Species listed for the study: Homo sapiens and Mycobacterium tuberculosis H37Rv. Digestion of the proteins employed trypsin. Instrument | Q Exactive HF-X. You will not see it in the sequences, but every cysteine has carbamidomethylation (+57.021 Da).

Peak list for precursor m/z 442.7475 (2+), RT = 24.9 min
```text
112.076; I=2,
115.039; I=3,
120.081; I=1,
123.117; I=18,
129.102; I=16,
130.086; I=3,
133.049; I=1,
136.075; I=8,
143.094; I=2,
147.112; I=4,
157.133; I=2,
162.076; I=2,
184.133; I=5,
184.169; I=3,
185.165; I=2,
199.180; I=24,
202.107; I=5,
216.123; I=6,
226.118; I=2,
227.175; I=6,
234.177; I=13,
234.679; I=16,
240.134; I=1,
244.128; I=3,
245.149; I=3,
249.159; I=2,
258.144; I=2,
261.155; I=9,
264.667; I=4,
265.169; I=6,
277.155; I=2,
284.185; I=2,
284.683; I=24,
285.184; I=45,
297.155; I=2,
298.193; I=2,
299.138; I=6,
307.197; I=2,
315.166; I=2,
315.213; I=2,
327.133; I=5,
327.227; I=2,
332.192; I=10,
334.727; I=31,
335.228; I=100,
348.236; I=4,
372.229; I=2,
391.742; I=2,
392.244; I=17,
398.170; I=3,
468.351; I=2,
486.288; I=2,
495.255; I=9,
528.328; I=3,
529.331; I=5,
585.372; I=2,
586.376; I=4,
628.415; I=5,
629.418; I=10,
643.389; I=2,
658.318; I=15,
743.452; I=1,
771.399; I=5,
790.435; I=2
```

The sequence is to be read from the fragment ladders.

The 2+ precursor ion, m/z 442.7475, has neutral mass 883.480 Da.

y series read C-terminus first; origin at water plus a proton (19.018):
y1 147.112: +128.094 = K
y2 261.155: +114.043 = N
y3 332.192: +71.037 = A
y4 495.255: +163.063 = Y
y5 658.318: +163.063 = Y
y6 771.399: +113.081 = L/I
Intact peptide (MH+) less the final y ion: 113.09 = L/I

The peptide assignment is LLYYANK, for which the calculated mass is 883.480 Da. These steps cannot tell L from I.

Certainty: 0.99
Peaks accounted for:
129.102  y1-H2O
130.086  y1-NH3
136.075  imm Y
147.112  y1
199.180  a2
227.175  b2
244.128  y2-NH3
261.155  y2
315.166  y3-NH3
332.192  y3
372.229  b3-H2O
495.255  y4
658.318  y5
771.399  y6